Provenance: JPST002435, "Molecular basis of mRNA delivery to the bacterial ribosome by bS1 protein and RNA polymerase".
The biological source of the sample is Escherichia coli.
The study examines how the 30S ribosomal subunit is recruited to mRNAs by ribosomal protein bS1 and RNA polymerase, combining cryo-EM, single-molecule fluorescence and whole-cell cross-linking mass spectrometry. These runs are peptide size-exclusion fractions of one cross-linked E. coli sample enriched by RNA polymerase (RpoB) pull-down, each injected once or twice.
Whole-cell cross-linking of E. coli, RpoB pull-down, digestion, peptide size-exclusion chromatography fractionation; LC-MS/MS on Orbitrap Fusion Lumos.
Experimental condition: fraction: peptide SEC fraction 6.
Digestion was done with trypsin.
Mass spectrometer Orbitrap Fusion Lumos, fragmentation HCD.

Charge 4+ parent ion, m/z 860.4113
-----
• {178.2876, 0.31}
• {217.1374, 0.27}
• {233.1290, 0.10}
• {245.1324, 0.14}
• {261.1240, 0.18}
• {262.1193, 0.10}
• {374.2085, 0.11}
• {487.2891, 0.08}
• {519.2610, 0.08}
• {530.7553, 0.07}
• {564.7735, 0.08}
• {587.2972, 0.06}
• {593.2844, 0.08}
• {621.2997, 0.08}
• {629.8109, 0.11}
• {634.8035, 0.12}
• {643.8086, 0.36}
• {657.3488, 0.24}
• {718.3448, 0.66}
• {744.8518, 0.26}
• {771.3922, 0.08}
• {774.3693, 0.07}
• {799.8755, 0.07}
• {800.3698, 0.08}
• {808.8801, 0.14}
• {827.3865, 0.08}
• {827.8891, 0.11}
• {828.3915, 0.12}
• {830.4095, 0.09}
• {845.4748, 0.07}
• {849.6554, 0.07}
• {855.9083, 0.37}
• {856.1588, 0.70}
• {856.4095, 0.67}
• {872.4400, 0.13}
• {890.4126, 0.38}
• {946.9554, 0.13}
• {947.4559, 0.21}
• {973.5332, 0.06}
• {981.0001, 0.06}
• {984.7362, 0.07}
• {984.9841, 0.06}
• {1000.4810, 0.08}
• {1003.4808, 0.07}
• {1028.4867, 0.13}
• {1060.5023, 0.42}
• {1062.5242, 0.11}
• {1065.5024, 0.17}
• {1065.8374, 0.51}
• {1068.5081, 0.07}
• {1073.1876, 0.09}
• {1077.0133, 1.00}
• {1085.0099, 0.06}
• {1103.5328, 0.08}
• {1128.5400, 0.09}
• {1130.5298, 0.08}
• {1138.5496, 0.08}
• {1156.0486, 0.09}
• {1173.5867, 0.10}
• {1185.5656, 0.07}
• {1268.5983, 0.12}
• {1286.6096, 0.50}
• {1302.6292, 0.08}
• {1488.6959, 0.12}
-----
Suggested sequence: MLAM(+15.99)VLHGMQGTPYIYQGEEIGMTNPHFTR (possible, 60%); or MLAMVLHGM(+15.99)QGTPYIYQGEEIGMTNPHFTR (unlikely, 35%)
Same sequence; the site is what is uncertain.
Protein: Trehalose-6-phosphate hydrolase (treC, P28904)
Protein positions: 346-375
Precursor neutral mass: 3437.616 Da
Peak annotations for the leading candidate: y(18)^2+ at 1077.01 | prec-17^4+ at 856.16 | prec-17^4+ M+1 at 856.41 | y(18)^3+ at 718.34 | y(28)^3+ M+1 at 1065.84 | b(12) at 1286.61 | y(9) at 1060.50 | y(15)^2+ at 890.41 | prec-18^4+ at 855.91 | b(12)^2+ at 643.81 | a(2) at 217.14 | y(13)^2+ at 744.85 | y(5) at 657.35 | y(16)^2+ M+1 at 947.46 | PY internal at 261.12 | y(28)^3+ at 1065.50 | b(2) at 245.13 | y(14)^2+ at 808.88 | y(16)^2+ at 946.96 | y(7) at 872.44 | y(17)^2+ at 1028.49 | b(12)-18^2+ at 634.80 | b(12)-18 at 1268.60 | y(13) at 1488.70 | PYI internal at 374.21 | PY-28 internal at 233.13 | y(10) at 1173.59 | b(10) at 1128.54 | b(15)^2+ at 830.41 | y(20)^2+ at 1156.05 | b(9) at 1000.48 | y(6) at 771.39 | y(11) at 1302.63 | y(14)-17^2+ at 800.37 | b(10)^2+ at 564.77 | b(11)^2+ at 593.28 | y(18)-17^2+ at 1068.51 | b(11) at 1185.57 | y(9)^2+ at 530.76 | y(8) at 1003.48 | y(14)-18^2+ at 799.88 | y(10)^2+ at 587.30